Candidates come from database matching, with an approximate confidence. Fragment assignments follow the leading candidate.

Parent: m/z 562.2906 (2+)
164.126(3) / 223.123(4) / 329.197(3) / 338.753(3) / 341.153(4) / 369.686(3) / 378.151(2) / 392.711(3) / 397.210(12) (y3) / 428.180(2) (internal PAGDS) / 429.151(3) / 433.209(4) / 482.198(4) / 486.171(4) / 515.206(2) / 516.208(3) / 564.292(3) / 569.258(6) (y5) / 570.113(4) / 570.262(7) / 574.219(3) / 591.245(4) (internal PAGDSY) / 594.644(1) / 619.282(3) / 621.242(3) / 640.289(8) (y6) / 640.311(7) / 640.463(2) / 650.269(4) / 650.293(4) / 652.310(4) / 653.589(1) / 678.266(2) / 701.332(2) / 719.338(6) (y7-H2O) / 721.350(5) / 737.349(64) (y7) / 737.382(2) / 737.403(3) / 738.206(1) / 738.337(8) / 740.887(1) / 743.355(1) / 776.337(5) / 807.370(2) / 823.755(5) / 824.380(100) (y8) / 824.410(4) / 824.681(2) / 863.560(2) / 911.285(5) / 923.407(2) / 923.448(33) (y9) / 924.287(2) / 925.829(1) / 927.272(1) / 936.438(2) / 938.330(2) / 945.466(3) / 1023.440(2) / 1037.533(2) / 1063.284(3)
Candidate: SLVSPAGDSYK
Match confidence: very strong
Modified residues: none; Mass error: +9.7 ppm; Share of listed intensity explained: 59%; Bond coverage: 6 of 10; Precursor neutral mass: 1122.567 Da; Stretches of unproven order: S1-L2, G7-D8, S9-K11

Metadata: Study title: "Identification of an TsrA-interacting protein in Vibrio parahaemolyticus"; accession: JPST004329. The study asks how the small protein TsrA represses the type III secretion system 2 regulator VtrB in Vibrio parahaemolyticus. His-tagged TsrA on Ni-NTA beads was incubated with bacterial lysate, and a co-purifying band of about 17 kDa was cut from an SDS-PAGE gel and identified by LC-MS/MS. TsrA-His6 immobilised on Ni-NTA beads and incubated with V. parahaemolyticus lysate; bound proteins separated by SDS-PAGE, Coomassie stained, ~17 kDa band excised for LC-MS/MS protein identification. Sample details: organism: Vibrio parahaemolyticus; strain: RIMD2210633. The protease used was trypsin.